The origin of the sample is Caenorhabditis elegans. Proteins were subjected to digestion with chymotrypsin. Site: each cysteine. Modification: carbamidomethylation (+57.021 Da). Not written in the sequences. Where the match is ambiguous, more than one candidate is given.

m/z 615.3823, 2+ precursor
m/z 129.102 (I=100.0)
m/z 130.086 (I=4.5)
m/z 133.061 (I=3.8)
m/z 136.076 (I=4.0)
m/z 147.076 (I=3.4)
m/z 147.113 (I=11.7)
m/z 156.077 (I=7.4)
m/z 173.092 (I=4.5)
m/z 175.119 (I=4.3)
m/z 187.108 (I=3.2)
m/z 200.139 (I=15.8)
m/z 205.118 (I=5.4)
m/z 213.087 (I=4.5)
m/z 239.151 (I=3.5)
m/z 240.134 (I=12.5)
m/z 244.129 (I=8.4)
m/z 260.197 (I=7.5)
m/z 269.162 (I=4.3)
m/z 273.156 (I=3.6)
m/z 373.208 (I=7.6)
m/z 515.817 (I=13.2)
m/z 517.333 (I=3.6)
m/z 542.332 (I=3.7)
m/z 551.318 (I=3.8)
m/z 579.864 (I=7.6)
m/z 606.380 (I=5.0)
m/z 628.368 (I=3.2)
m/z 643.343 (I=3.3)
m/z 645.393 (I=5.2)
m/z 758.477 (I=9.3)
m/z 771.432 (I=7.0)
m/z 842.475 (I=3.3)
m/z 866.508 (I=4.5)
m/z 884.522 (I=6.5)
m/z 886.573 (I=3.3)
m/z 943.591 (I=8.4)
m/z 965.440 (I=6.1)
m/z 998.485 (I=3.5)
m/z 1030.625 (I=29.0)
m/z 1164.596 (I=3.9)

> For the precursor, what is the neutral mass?
1228.750 Da. Working: subtract the proton mass 1.00728 from the m/z, then multiply by 2.

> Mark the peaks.
129.102,y1-H2O+
130.086,y1-NH3+
147.113,y1+
200.139,b2+
260.197,y2+
269.162,b3-H2O+
273.156,internal-KSG
515.817,y9++
517.333,y4+
542.332,b10++
579.864,y10++
606.380,precursor-H2O++
628.368,y5-NH3+
645.393,y5+
758.477,y6+
842.475,b8+
886.573,y7+
943.591,y8+
1030.625,y9+

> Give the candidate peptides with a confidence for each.
AKSGKLQEKLK, probability 0.99

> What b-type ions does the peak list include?
b2, b8 and b10.

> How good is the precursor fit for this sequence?
theoretical_mz=615.3824; error=-0.2 ppm.

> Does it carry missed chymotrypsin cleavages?
Total missed: 2 (after L6 and L10).